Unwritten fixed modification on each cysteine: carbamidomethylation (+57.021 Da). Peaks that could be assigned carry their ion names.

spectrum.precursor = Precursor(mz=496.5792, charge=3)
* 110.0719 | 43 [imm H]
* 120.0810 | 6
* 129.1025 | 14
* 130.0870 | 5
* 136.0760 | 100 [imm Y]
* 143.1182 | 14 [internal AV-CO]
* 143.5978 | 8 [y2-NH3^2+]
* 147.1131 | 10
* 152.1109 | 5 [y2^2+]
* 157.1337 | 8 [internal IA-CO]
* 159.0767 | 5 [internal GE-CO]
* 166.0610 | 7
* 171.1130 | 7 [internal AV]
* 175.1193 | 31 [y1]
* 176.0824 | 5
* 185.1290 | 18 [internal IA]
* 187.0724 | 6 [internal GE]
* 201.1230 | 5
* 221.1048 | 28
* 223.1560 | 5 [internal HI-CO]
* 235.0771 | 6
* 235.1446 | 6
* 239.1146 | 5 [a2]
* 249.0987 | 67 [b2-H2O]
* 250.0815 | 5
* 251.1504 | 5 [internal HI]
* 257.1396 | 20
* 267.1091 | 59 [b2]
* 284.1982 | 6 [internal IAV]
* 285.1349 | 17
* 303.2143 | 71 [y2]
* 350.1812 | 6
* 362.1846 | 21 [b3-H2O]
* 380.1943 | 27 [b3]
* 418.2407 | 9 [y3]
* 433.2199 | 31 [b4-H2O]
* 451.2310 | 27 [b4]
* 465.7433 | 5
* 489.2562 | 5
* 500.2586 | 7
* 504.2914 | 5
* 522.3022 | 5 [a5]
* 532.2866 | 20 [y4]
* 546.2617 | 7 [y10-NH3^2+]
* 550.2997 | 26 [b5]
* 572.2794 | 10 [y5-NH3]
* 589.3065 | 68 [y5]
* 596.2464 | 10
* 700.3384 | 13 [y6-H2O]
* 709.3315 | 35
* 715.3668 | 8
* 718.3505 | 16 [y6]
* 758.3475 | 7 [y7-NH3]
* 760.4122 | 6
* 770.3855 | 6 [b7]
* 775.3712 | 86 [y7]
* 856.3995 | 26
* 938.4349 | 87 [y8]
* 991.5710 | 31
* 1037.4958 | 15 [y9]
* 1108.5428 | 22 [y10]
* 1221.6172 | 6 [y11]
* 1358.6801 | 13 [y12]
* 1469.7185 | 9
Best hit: EHIAVYGEGNDKR, 99%
Precursor error: -0.5 ppm; Matched intensity: 77%; Bond coverage: 12 of 12; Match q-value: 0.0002; Protein: Glutamine synthetase (SMACR_06609, A0A8S8ZPY6); Protein's organism: Sordaria macrospora; Measured neutral mass: 1486.716 Da; Residues whose order the peaks leave open: none

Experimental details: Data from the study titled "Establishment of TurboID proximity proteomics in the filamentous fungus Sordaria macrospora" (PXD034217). Material from Sordaria macrospora was analysed. Experimental condition: material: mycelium; medium: Sordaria Westergaard's medium with 50 nM biotin and 40 mg/L arginine; time: 4 days growth; treatment: biotin boost 10 µM, 30 min; extract: biotin affinity purification (Strep-Tactin). The protein sample was treated with trypsin for digestion. Analysis was carried out on Q Exactive HF. Peaks come from MaxQuant's processed lists, in which most multiply charged fragments are given as 1+.